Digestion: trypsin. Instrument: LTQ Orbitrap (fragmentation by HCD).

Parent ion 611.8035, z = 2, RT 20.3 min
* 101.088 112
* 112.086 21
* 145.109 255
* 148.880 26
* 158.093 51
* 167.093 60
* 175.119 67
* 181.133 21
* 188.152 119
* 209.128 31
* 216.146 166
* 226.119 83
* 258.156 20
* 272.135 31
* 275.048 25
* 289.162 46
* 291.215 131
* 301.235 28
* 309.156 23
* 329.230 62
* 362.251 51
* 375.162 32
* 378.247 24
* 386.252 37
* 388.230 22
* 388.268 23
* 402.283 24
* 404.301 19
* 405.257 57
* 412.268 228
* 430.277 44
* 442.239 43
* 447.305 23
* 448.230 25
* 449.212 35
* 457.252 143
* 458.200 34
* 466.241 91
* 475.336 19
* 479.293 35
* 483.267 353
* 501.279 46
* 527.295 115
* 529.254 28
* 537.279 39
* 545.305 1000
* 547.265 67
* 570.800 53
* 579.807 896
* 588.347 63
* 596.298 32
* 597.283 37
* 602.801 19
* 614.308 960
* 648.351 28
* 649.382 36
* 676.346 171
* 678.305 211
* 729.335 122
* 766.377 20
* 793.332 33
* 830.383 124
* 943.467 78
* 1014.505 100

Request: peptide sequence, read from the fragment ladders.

Precursor neutral mass is 1221.592 Da (m/z 611.8035, charge state 2+).

Here is the y series, read from the C-terminus and starting from water plus a proton (19.018):
y1 175.119: +156.101 = R
y ion 547.265: +372.146 = possibly W + W
y ion 678.305: +131.040 = M
y ion 793.332: +115.027 = D
Remainder from the last y ion to MH+: 429.27 = tentatively V + W, after taking off the terminal +144.10, order unknown

Starting from a proton (1.007), the b series reads from the N-terminus:
b1 216.146: +215.139 = A with the terminal +144.10
b2 329.230: +113.084 = L/I
b3 430.277: +101.047 = T
b4 545.305: +115.028 = D
b5 676.346: +131.041 = M

Putting the steps together: [+144.1021]-ALTDM<gap 372.146>R. This is not a full sequence. L stands for leucine or isoleucine, which have the same mass.

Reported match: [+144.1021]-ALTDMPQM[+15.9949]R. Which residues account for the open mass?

372.146 Da is PQM[+15.9949], whose residues add up to 372.147.
Its calculated mass is 1221.597 Da, and the precursor gives 1221.592.

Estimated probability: 99%
What each peak is: 112.086 = imm R-NH3, 145.109 = whole tag, 158.093 = y1-NH3+, 175.119 = y1+, 188.152 = a1+, 216.146 = b1+, 258.156 = y2-CH4SO+, 301.235 = a2+, 329.230 = b2+, 402.283 = a3+, 412.268 = b3-H2O+, 430.277 = b3+, 483.267 = y4-CH4SO+, 527.295 = b4-H2O+, 529.254 = y4-H2O+, 545.305 = b4+, 547.265 = y4+, 579.807 = p-CH4SO++, 602.801 = p-H2O++, 614.308 = y5-CH4SO+, 648.351 = a5+, 676.346 = b5+, 678.305 = y5+, 729.335 = y6-CH4SO+, 793.332 = y6+, 830.383 = y7-CH4SO+, 943.467 = y8-CH4SO+